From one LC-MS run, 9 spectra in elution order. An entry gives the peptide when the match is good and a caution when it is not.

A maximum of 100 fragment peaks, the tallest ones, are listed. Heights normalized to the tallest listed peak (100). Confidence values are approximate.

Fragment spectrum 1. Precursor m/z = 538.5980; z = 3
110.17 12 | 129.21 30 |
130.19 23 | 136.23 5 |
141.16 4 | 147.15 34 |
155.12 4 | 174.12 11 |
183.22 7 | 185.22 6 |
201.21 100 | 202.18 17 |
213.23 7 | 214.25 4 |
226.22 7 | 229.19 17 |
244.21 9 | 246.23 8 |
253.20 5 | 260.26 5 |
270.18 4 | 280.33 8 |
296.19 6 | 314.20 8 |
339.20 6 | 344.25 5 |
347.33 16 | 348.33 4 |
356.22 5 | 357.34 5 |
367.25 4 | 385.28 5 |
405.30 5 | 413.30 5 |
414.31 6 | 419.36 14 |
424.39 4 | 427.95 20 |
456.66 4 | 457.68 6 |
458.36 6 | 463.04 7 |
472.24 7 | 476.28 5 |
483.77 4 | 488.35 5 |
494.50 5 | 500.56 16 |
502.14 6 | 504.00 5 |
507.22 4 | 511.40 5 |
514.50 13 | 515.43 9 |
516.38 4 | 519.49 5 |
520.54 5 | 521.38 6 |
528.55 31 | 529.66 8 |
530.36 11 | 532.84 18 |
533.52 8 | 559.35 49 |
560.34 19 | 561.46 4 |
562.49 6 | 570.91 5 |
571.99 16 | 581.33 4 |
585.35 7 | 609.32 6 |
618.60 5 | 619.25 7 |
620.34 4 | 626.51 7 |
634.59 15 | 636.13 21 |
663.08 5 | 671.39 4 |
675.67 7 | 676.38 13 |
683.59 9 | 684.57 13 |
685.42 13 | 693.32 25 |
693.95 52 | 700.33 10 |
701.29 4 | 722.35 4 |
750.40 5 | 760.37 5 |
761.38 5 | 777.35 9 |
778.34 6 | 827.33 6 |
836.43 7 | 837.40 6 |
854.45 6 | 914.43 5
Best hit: DLDKLDHW(+31.99)PDTVK, 90%
Annotation: 110.17 -> imm H | 129.21 -> y1-18 | 147.15 -> y1 | 174.12 -> y3^2+ | 201.21 -> a2 | 229.19 -> b2 | 246.23 -> y2 | 344.25 -> b3 | 347.33 -> y3 | 419.36 -> b7^2+ | 472.24 -> b4 | 500.56 -> y12^3+ | 528.55 -> b8^2+ | 532.84 -> parent-18^3+ | 559.35 -> y5 | 560.34 -> y5 isotope | 571.99 -> y9^2+ | 585.35 -> b5 | 634.59 -> b10^2+ | 636.13 -> y10^2+ | 684.57 -> y11-18^2+ or b11^2+ | 693.32 -> y11^2+ | 700.33 -> b6 | 701.29 -> b6 isotope | 777.35 -> y6 | 914.43 -> y7

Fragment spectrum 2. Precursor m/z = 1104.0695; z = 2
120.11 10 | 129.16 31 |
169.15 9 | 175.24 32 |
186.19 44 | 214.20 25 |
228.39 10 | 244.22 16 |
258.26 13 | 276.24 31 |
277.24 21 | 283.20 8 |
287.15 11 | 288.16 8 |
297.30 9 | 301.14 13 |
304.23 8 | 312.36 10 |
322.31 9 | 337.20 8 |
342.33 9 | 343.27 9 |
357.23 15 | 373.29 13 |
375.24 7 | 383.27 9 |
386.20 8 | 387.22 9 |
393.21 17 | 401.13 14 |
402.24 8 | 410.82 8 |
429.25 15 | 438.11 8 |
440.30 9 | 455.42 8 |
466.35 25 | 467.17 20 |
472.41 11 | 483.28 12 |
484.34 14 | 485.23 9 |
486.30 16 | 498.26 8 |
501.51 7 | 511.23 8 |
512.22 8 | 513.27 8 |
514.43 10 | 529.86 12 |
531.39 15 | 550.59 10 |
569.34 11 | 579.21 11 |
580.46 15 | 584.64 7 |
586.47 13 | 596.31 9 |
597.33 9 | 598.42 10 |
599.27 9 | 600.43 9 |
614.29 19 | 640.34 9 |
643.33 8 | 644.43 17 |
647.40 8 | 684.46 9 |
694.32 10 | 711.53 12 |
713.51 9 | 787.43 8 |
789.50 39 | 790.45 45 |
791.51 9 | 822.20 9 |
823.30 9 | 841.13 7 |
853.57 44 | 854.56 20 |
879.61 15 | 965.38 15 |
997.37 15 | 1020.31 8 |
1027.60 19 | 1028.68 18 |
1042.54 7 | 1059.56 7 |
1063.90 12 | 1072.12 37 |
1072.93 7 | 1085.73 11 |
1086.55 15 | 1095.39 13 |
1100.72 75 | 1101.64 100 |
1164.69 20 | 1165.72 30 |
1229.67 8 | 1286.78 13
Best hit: NVGDDLNEGKPTLPLLHAM(+15.99)R via the M+1 peak, 99%
Annotation: 175.24 -> y1 | 186.19 -> a2 | 214.20 -> b2 | 304.23 -> y2-18 | 322.31 -> y2 | 375.24 -> y3-18 | 386.20 -> b4 | 393.21 -> y3 | 483.28 -> b5-18 | 596.31 -> b6-18 | 597.33 -> b6-17 | 614.29 -> b6 | 643.33 -> y5 | 853.57 -> y7 | 854.56 -> y7 isotope | 1042.54 -> b10 | 1164.69 -> y10

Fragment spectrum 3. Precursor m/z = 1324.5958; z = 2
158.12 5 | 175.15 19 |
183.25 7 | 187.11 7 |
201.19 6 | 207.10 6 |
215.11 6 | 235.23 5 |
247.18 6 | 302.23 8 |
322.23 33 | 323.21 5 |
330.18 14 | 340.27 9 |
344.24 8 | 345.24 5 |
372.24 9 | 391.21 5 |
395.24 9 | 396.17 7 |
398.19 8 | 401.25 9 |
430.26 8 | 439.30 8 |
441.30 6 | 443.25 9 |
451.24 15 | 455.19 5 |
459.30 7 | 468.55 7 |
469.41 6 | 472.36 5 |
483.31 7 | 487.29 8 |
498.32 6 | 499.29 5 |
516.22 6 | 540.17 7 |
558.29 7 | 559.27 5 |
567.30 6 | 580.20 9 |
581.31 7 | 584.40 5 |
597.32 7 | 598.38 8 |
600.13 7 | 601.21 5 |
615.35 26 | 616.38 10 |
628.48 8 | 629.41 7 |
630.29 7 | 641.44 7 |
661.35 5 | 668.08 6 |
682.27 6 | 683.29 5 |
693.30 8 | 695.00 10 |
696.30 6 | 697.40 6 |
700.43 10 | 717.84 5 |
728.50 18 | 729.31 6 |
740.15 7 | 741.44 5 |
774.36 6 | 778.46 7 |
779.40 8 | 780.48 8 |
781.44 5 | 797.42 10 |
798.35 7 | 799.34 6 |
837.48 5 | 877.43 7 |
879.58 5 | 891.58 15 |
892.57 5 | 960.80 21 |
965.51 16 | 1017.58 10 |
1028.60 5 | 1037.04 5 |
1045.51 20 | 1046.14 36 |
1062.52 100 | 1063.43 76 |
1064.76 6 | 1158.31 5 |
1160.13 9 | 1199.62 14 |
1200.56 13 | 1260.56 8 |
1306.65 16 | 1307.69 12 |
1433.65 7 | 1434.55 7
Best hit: DVDLDGIYYC(+57.02)PHHPQGSIEEFR via the M+1 peak, 98%
Annotation: 158.12 -> y1-17 | 175.15 -> y1 | 187.11 -> a2 | 215.11 -> b2 | 302.23 -> a3 | 322.23 -> y2 | 330.18 -> b3 | 443.25 -> b4 | 451.24 -> y3 | 540.17 -> b5-18 | 558.29 -> b5 | 580.20 -> y4 | 597.32 -> b6-18 | 615.35 -> b6 | 616.38 -> b6 isotope | 693.30 -> y5 | 700.43 -> a7 | 728.50 -> b7 | 729.31 -> b7 isotope | 797.42 -> y13^2+ | 837.48 -> y7 | 891.58 -> b8 | 892.57 -> b8 isotope | 960.80 -> y15^2+ | 965.51 -> y8 | 1045.51 -> y9-17 or y17^2+ | 1062.52 -> y9 | 1063.43 -> y9 isotope | 1199.62 -> y10 | 1200.56 -> y10 isotope | 1433.65 -> y12 | 1434.55 -> y12 isotope

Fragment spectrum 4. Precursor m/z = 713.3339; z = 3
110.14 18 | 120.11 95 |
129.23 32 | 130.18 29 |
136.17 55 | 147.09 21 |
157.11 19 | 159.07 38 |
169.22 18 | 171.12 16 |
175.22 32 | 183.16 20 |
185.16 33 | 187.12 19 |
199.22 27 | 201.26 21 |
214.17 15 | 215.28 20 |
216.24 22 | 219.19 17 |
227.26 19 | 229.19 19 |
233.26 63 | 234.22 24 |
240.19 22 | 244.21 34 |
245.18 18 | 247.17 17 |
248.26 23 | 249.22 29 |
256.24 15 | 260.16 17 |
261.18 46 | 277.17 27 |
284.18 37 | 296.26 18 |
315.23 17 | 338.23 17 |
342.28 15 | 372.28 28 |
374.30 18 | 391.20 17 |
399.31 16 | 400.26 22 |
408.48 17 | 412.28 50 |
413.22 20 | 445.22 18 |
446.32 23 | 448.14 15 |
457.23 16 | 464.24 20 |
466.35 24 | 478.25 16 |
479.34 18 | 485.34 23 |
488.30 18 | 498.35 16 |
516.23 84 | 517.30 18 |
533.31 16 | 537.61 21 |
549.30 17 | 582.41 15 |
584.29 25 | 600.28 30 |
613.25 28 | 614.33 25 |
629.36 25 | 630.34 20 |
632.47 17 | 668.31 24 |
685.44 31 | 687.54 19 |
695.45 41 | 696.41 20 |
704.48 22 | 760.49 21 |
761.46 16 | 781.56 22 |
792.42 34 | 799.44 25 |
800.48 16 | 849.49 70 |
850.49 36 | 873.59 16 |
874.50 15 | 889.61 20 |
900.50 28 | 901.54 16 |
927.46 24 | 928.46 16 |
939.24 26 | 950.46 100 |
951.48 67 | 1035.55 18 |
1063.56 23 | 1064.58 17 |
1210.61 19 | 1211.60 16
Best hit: M(+15.99)EPAAPWQFITGYYQYR via the M+1 peak, 80%; alternatively M(+15.99)EPAAPWQFLTGYYQYR via the M+1 peak, 15%
Annotation for the leading candidate: 120.11 -> imm F | 136.17 -> imm Y | 157.11 -> y1-18 | 159.07 -> imm W | 175.22 -> y1 | 277.17 -> b2 | 315.23 -> y4^2+ | 338.23 -> y2 | 445.22 -> b4 | 464.24 -> b8^2+ | 466.35 -> y3 | 488.30 -> a5 | 516.23 -> b5 | 517.30 -> b5 isotope | 613.25 -> b6 | 629.36 -> y4 | 792.42 -> y5 | 799.44 -> b7 | 800.48 -> b7 isotope | 849.49 -> y6 | 850.49 -> y6 isotope | 900.50 -> b15^2+ | 927.46 -> b8 | 928.46 -> b8 isotope | 950.46 -> y7 | 951.48 -> y7 isotope | 1063.56 -> y8 | 1064.58 -> y8 isotope | 1210.61 -> y9 | 1211.60 -> y9 isotope

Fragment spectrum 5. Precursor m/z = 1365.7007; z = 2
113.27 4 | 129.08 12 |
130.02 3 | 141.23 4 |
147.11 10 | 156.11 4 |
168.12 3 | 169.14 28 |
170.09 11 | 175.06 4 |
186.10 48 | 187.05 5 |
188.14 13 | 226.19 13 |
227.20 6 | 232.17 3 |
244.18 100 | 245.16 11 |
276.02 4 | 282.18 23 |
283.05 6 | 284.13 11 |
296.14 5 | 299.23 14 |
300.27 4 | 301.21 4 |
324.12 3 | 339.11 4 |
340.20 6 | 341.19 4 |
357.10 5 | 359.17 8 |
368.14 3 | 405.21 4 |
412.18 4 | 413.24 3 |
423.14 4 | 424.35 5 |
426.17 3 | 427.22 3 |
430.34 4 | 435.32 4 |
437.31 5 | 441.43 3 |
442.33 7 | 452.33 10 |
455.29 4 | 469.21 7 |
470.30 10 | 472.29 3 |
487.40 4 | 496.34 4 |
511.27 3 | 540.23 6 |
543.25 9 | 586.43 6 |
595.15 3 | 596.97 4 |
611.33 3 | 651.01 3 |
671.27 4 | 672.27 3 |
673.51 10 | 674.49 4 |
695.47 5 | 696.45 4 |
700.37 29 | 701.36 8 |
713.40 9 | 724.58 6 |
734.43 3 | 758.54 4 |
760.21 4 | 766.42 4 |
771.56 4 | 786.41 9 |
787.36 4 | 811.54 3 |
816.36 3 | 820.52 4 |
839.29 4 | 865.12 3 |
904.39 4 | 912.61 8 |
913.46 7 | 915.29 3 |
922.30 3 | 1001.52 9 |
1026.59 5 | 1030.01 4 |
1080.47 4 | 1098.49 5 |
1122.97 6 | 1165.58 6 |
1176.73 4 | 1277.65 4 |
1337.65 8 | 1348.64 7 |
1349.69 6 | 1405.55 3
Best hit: STLK(+57.02)PEGQQALDQLYSQLSNLDPK, 65%; alternatively (+57.02)-STLKPEGQQALDQLYSQLSNLDPK, 10%
Annotation for the leading candidate: 129.08 -> y1-18 | 147.11 -> y1 | 226.19 -> y2-18 | 244.18 -> y2 | 284.13 -> b3-18 | 359.17 -> y3 | 455.29 -> y4-17 | 469.21 -> b4-18 | 470.30 -> b4-17 | 472.29 -> y4 | 487.40 -> b4 | 586.43 -> y5 | 673.51 -> y6 | 674.49 -> y6 isotope | 695.47 -> b6-18 | 713.40 -> b6 | 786.41 -> y7 | 787.36 -> y7 isotope | 1001.52 -> y9 | 1026.59 -> b9 | 1080.47 -> b10-17 | 1277.65 -> y11

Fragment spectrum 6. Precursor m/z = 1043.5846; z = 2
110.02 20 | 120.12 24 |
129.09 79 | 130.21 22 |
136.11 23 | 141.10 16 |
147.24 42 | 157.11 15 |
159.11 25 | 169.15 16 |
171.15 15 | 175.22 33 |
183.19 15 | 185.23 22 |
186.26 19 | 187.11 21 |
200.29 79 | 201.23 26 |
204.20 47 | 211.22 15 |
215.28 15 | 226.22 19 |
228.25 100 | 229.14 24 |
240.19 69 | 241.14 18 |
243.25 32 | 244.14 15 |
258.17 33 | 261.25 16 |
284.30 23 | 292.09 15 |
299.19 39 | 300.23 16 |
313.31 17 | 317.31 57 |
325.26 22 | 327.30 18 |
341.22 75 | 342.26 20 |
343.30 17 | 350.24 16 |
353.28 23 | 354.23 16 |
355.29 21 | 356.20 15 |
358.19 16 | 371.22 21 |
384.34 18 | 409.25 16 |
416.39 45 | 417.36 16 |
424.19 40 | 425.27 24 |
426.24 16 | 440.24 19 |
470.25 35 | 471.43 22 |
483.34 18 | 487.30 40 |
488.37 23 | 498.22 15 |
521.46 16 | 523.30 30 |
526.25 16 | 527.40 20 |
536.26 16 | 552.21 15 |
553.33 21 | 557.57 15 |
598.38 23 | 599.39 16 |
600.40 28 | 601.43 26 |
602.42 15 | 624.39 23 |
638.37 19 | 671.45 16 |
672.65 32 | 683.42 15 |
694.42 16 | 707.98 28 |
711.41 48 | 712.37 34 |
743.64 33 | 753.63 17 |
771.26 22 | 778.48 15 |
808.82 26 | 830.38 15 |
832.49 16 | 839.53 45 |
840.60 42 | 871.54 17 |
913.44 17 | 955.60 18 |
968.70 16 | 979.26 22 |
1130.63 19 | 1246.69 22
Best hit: NLIEKIEDYQPAALAVLGK via the M+1 peak, 99%
Annotation: 129.09 -> y1-18 | 136.11 -> imm Y | 147.24 -> y1 | 187.11 -> y2-17 | 200.29 -> a2 | 204.20 -> y2 | 211.22 -> b2-17 | 228.25 -> b2 | 299.19 -> y3-18 | 313.31 -> a3 | 317.31 -> y3 | 341.22 -> b3 | 416.39 -> y4 | 417.36 -> y4 isotope | 470.25 -> b4 | 487.30 -> y5 | 598.38 -> b5 | 600.40 -> y6 | 671.45 -> y7 | 672.65 -> b11^2+ | 683.42 -> a6 | 694.42 -> b6-17 | 711.41 -> b6 | 743.64 -> b13^2+ | 839.53 -> y9 | 955.60 -> b8 | 1130.63 -> y11 | 1246.69 -> b10

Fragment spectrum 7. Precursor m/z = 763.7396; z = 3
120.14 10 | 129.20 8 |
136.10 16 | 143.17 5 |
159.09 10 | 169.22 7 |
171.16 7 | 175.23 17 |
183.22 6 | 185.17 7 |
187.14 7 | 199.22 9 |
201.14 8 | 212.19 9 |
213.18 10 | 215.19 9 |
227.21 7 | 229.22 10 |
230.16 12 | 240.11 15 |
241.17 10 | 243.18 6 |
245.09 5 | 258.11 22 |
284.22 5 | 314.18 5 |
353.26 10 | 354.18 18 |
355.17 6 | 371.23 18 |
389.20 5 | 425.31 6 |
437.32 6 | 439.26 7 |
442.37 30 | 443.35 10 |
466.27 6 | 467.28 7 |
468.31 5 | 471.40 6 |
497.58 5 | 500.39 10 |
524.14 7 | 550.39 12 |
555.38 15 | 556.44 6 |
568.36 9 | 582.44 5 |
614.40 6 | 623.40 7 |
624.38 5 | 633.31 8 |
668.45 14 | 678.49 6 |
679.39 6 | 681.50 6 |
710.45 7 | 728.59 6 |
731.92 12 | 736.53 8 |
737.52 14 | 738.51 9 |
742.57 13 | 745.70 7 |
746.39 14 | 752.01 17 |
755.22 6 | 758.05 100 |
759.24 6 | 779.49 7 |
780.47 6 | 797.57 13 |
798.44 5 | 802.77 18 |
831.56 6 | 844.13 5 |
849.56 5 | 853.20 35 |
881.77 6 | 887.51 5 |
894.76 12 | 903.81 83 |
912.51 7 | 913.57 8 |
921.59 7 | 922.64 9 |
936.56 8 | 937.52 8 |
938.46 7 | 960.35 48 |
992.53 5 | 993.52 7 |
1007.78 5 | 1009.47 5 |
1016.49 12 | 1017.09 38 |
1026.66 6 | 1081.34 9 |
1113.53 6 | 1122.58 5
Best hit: no reliable match

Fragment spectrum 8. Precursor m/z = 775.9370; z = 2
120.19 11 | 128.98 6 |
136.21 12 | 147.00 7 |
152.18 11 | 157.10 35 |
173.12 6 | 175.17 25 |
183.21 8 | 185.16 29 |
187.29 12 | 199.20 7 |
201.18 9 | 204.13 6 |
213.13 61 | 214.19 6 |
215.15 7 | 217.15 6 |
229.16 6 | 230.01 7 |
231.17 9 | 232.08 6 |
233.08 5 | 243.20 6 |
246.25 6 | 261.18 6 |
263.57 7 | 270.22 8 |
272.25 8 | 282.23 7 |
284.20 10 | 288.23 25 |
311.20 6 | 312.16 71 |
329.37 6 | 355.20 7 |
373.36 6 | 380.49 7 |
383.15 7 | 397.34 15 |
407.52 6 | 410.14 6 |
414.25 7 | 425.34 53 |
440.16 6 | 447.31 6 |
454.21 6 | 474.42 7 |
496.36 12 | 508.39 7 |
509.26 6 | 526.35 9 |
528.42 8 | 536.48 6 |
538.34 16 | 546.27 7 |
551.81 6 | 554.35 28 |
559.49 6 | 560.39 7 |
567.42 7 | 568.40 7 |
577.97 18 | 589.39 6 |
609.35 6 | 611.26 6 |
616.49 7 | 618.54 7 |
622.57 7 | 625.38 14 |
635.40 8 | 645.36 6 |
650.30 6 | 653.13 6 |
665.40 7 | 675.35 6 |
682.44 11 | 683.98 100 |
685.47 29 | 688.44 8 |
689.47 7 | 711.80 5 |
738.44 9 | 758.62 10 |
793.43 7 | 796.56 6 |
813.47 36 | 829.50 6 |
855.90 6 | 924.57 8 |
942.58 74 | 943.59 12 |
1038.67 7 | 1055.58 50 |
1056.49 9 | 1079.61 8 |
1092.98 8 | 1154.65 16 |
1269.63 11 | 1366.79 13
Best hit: ALPDVLEQFIHLR, 99%
Annotation: 120.19 -> imm F | 157.10 -> a2 or y1-18 | 175.17 -> y1 | 185.16 -> b2 | 270.22 -> y2-18 | 282.23 -> b3 | 288.23 -> y2 | 397.34 -> b4 | 425.34 -> y3 | 496.36 -> b5 | 528.42 -> y8^2+ | 538.34 -> y4 | 577.97 -> y9^2+ | 609.35 -> b6 | 635.40 -> y10^2+ | 683.98 -> y11^2+ | 685.47 -> y5 | 738.44 -> b7 | 796.56 -> y6-17 | 813.47 -> y6 | 924.57 -> y7-18 | 942.58 -> y7 | 943.59 -> y7 isotope | 1038.67 -> y8-17 | 1055.58 -> y8 | 1056.49 -> y8 isotope | 1154.65 -> y9 | 1269.63 -> y10 | 1366.79 -> y11

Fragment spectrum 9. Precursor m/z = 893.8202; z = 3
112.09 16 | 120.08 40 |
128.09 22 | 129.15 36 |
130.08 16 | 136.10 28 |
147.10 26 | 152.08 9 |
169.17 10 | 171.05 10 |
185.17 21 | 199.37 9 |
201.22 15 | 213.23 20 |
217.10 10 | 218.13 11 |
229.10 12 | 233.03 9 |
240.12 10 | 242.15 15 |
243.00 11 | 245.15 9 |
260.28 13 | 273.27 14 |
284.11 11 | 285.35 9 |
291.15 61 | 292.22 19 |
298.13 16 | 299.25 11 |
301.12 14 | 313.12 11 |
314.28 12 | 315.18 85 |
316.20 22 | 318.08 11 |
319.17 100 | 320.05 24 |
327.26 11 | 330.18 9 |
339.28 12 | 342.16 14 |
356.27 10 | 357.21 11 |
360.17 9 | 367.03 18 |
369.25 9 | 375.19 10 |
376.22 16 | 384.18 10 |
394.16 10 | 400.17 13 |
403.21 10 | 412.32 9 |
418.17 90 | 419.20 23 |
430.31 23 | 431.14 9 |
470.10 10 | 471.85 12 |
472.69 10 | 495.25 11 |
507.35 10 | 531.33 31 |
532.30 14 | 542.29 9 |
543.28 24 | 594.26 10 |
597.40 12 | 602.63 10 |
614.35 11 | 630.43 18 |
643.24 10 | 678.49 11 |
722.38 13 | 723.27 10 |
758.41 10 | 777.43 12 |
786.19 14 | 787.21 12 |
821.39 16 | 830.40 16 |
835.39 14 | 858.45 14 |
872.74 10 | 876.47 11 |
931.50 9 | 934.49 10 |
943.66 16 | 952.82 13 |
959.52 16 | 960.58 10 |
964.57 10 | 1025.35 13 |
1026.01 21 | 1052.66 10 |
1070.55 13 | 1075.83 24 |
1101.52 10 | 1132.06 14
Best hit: (+42.01)-LYVLVFTTEKDLQQTTTLLDPAK, 90%
Annotation: 120.08 -> imm F | 128.09 -> a1 | 129.15 -> y1-18 | 136.10 -> imm Y | 147.10 -> y1 | 218.13 -> y2 | 291.15 -> a2 | 298.13 -> y3-17 | 301.12 -> b2-18 | 315.18 -> y3 | 319.17 -> b2 | 418.17 -> b3 | 419.20 -> b3 isotope | 430.31 -> y4 | 431.14 -> y4 isotope | 531.33 -> b4 | 532.30 -> b4 isotope | 543.28 -> y5 | 630.43 -> b5 | 722.38 -> y13^2+ | 777.43 -> b6 | 858.45 -> y8 | 959.52 -> y9 | 960.58 -> y9 isotope | 1070.55 -> y10-17

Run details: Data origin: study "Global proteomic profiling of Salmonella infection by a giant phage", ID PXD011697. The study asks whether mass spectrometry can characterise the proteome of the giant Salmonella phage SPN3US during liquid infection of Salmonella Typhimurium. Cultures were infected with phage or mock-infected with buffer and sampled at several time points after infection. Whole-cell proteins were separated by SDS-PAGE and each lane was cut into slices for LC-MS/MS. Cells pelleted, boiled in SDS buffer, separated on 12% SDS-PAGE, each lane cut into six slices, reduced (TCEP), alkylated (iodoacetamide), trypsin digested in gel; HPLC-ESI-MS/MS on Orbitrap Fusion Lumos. Experimental condition: organism: Salmonella enterica serovar Typhimurium; material: cells; medium: M9CA medium with glucose. The digestion used trypsin. MS used: Orbitrap Fusion Lumos. Fragment m/z values are accurate only to about 0.5.